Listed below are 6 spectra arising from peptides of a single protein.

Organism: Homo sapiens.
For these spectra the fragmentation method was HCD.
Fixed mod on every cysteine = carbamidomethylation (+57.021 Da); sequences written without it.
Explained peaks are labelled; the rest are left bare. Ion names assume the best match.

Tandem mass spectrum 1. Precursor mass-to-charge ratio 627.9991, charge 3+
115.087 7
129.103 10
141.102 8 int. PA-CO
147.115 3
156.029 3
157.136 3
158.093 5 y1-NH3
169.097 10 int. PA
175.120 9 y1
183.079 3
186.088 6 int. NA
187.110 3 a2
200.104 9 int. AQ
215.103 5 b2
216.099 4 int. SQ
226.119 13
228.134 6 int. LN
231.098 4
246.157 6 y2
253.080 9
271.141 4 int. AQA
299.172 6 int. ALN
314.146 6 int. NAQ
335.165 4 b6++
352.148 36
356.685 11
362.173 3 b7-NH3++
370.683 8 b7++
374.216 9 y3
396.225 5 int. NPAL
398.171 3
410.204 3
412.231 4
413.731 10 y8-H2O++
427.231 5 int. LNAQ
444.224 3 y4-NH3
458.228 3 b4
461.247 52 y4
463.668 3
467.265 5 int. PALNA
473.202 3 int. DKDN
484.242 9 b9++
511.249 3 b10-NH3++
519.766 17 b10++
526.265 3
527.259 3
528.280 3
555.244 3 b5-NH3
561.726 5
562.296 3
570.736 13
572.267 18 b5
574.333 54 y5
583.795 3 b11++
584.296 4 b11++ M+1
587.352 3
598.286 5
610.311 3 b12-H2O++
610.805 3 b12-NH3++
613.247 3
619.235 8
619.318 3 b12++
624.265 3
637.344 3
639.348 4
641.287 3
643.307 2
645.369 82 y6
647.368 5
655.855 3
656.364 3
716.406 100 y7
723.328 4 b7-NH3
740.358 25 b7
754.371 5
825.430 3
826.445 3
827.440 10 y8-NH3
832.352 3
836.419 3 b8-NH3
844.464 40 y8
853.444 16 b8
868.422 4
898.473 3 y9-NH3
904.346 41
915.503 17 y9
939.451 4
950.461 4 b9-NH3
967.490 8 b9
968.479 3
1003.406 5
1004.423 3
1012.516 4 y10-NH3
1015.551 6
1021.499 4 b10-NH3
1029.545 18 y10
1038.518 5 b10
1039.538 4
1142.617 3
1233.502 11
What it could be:
- VDKDNPALNAQAALSQAR, 99%

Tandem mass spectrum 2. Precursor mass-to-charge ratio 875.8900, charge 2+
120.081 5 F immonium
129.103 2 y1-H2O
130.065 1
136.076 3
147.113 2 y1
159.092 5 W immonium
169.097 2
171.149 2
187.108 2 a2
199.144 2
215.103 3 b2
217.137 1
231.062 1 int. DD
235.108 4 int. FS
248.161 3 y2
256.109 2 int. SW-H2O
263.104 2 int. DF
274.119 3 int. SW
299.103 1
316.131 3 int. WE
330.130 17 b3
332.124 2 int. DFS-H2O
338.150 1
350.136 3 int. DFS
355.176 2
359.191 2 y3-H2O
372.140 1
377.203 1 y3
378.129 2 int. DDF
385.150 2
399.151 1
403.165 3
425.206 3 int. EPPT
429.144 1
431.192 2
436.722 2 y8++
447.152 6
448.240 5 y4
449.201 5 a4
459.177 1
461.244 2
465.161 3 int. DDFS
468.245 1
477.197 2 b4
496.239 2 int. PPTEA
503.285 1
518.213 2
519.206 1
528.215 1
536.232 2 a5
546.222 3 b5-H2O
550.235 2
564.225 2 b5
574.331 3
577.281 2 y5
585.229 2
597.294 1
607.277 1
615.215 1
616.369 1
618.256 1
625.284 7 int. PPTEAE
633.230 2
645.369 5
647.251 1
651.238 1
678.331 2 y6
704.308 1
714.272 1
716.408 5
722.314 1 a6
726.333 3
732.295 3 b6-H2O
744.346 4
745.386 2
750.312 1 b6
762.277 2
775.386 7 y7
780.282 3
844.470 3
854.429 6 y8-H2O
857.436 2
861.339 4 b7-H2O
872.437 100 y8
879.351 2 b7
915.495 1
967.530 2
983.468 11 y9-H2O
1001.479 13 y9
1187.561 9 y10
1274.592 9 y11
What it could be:
- VDDFSWEPPTEAETK, 99%

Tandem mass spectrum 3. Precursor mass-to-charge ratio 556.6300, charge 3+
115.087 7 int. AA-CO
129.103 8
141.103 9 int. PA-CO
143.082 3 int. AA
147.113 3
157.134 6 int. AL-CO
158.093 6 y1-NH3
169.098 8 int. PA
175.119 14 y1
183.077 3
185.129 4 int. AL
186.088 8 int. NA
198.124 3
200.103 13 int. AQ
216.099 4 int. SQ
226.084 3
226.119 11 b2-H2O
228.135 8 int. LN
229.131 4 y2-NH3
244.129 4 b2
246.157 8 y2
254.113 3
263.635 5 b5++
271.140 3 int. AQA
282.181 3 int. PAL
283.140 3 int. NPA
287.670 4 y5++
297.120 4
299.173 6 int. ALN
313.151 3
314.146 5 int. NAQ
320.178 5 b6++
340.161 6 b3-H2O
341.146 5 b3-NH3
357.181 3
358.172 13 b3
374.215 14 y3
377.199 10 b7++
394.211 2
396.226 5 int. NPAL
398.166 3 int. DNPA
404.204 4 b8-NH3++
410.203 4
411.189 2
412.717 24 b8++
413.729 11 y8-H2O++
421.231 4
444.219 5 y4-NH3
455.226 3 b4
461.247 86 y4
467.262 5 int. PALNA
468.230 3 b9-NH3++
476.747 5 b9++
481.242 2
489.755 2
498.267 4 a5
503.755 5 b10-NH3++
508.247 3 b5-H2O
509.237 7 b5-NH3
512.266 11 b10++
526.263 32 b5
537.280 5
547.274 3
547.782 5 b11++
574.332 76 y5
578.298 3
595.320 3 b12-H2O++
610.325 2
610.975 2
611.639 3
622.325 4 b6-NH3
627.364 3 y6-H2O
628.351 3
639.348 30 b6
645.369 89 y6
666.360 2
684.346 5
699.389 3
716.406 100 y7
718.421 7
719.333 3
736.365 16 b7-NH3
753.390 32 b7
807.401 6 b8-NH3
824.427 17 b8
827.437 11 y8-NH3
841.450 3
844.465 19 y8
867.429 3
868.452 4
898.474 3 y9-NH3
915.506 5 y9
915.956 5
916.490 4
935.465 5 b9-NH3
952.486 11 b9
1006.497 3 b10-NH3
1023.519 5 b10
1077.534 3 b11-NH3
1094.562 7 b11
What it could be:
- KDNPALNAQAALSQAR, 99%

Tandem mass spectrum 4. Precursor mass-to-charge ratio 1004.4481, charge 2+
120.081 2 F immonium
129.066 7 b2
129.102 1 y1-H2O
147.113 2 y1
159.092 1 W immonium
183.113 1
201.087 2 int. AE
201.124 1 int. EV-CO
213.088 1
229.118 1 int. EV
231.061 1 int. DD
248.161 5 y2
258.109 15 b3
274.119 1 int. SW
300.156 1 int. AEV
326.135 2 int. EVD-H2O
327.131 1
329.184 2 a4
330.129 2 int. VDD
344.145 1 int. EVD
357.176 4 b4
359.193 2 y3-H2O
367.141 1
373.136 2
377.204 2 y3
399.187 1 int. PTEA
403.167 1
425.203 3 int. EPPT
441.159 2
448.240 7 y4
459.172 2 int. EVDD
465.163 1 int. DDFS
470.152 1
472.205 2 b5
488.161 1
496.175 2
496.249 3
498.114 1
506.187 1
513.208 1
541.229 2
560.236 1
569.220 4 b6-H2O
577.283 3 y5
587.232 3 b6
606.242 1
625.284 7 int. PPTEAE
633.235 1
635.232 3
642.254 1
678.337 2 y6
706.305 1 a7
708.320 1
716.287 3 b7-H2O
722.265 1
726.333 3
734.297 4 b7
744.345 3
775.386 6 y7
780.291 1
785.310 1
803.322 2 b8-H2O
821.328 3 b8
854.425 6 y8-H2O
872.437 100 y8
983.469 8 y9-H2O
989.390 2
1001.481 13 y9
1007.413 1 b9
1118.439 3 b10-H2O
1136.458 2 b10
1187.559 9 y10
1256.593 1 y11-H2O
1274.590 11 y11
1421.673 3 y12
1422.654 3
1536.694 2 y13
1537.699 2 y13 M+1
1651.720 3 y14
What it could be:
- GAEVDDFSWEPPTEAETK, 99%

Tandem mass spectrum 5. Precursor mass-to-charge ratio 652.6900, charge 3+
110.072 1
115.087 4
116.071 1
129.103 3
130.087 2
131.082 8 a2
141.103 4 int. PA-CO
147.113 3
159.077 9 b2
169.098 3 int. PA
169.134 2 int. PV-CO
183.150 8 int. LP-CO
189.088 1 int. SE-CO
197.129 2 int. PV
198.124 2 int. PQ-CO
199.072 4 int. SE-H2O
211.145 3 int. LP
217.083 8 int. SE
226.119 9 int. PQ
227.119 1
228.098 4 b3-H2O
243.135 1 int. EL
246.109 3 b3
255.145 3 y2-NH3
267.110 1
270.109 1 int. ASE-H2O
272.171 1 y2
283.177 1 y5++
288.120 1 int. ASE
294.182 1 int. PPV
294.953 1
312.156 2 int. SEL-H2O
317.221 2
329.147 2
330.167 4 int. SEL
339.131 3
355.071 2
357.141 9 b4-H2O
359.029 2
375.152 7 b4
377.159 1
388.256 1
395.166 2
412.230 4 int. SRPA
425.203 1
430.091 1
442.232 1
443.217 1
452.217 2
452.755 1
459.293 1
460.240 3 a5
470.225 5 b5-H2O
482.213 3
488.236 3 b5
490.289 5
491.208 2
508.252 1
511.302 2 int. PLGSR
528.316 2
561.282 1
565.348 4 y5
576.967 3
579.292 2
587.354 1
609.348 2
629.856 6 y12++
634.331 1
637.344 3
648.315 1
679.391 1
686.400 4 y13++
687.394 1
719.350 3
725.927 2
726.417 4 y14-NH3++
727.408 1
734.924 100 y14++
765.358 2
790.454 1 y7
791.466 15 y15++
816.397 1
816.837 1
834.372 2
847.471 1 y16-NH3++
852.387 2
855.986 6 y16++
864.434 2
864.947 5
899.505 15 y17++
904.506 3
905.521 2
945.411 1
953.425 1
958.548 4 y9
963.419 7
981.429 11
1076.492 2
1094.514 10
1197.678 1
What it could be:
- SASELPLGSRPAPQPPVPR, 99%

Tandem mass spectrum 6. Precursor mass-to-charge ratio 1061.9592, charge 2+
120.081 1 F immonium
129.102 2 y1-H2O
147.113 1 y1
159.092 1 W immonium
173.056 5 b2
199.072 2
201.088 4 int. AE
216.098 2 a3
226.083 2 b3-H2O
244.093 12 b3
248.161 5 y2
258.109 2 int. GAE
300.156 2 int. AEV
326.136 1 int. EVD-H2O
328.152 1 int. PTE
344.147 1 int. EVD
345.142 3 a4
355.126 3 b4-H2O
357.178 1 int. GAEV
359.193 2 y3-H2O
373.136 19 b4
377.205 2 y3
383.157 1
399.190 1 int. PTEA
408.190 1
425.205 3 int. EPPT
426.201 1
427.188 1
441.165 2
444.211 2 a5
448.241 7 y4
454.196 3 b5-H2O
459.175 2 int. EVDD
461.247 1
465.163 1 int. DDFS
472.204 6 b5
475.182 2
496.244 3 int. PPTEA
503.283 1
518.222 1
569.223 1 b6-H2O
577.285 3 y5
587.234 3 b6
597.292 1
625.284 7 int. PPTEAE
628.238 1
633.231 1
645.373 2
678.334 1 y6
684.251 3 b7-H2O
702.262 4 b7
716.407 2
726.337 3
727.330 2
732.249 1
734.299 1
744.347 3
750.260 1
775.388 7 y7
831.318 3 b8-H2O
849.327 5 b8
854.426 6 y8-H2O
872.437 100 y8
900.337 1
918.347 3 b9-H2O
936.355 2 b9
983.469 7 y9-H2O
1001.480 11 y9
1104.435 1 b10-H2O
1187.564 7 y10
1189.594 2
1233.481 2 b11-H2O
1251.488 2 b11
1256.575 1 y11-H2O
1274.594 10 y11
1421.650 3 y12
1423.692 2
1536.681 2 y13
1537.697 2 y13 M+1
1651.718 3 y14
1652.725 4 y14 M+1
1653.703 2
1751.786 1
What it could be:
- N[+0.9840]GAEVDDFSWEPPTEAETK, 99%

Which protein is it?
Protein ZNRD2 (ZNRD2, O60232).

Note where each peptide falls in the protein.
NGAEVDDFSWEPPTEAETK (4-22), GAEVDDFSWEPPTEAETK (5-22), VDDFSWEPPTEAETK (8-22), VDKDNPALNAQAALSQAR (80-97), KDNPALNAQAALSQAR (82-97), SASELPLGSRPAPQPPVPR (103-121).

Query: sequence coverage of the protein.
56 of 199 residues, which is 28%.